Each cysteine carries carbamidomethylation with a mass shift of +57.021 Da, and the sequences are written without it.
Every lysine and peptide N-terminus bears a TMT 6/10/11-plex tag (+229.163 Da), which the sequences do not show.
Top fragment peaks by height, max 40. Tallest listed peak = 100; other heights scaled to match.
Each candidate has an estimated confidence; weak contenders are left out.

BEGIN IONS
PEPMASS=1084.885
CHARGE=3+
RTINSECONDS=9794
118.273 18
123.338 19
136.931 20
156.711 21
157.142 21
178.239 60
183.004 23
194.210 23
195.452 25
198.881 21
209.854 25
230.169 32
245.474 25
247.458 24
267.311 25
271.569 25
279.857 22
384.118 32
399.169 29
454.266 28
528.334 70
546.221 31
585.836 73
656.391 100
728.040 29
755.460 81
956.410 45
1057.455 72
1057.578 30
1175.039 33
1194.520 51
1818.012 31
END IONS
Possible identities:
1. NLAQVSTNLLDFEVTALHTVYEETCR [0.90]
Intensity explained: 41%
Source protein: Formimidoyltransferase-cyclodeaminase (FTCD, A0ABI8AES8)
Protein positions: 230-255
Species: Felis catus
Precursor neutral mass: 3251.633 Da
Residues whose order the peaks leave open: N1-A3, S6-N8, L9-L17, V20-R26
Interpreted peaks: {"y(7)+": 956.410, "y(8)+": 1057.455, "y(9)+": 1194.520, "b(3)+": 528.334, "b(4)+": 656.391, "b(5)+": 755.460, "b(8)+": 1057.578, "tag ion": 230.169}

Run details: Taxonomy: Felis catus. Sample details: material: kidney cortex. Digestion: trypsin. Acquired on Orbitrap Fusion Lumos.